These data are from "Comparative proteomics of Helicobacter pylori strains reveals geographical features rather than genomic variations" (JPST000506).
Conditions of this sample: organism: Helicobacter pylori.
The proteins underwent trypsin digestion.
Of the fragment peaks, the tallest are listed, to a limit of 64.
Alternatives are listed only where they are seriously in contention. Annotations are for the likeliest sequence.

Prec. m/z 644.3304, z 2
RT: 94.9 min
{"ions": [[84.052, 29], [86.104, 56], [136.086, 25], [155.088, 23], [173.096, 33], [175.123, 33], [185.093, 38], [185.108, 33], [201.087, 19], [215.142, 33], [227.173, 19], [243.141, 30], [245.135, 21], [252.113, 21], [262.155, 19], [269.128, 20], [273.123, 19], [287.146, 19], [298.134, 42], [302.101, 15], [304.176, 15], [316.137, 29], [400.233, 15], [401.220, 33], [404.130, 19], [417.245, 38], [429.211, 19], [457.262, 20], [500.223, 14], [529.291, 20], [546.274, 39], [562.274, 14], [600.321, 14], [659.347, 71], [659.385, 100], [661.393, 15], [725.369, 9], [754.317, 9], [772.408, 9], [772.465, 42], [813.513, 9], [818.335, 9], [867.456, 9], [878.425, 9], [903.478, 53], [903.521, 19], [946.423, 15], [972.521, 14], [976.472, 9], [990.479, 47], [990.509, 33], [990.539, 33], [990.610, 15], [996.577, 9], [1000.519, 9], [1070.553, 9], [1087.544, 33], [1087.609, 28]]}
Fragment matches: 175.123 [y1 +R] | 417.245 [y3 +LE] | 546.274 [y4 +E] | 659.385 [y5 +L] | 772.465 [y6 +I] | 903.478 [y7 +M] | 990.539 [y8 +S] | 1087.609 [y9 +P] | 201.087 [b2 +AE] | 298.134 [b3 +P] | 287.146 [y2-NH3] | 400.233 [y3-NH3] | 972.521 [y8-H2O] | 1070.553 [y9-NH3] | 600.321 [y10-NH3²⁺] | 173.096 [a2] | 316.137 [int. PSM]
Candidate: AEPSMILELER
P(correct): 0.99
Monoisotopic mass: 1286.6540 Da
Error: -6.0 ppm
Matched intensity: 38%
Bonds covered: 8 of 10
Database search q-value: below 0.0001
Organism: Helicobacter pylori
Order not fixed by the main ion series: A1-E2, L9-E10